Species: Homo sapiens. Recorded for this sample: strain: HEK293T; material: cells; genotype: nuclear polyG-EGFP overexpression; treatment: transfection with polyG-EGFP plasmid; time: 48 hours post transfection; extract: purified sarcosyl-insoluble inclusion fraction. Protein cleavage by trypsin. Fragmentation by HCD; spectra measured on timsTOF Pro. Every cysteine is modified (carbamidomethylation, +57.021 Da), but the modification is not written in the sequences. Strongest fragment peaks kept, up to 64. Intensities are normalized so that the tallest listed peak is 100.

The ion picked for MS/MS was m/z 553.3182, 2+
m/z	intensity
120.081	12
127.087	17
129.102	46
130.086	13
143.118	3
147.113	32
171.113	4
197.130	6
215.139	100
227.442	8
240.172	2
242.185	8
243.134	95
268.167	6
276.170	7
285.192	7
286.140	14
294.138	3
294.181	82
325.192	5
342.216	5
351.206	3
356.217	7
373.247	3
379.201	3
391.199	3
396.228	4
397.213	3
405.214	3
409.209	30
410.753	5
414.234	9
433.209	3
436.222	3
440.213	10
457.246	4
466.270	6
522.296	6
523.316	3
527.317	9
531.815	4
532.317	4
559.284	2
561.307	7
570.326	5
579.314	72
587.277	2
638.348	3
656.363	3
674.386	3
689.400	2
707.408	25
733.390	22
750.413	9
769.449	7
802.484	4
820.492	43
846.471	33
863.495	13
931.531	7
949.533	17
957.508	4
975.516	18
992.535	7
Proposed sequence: [Carbamyl]-IELKGIDFK, low, 60%; IELK[Carbamyl]GIDFK, very low, 25%
Protein match: Green fluorescent protein (GFP, P42212) | Protein's organism: Aequorea victoria | Precursor neutral mass: 1104.622 Da
Peak identities under the best match: 147.113 y1+, 294.181 y2+, 409.209 y3+, 522.296 y4+, 579.314 y5+, 707.408 y6+, 820.492 y7+, 410.753 y7++, 949.533 y8+, 286.140 b2+, 527.317 b4+, 130.086 y1-NH3+, 276.170 y2-H2O+, 391.199 y3-H2O+, 561.307 y5-H2O+, 689.400 y6-H2O+, 802.484 y7-H2O+, 931.531 y8-H2O+, 466.270 y8-H2O++, 129.102 a1+, 143.118 GI-CO internal, 171.113 GI internal, 215.139 EL-CO internal, 242.185 LK internal, 243.134 EL internal, 414.234 KGID internal, 433.209 GIDF internal, 120.081 imm F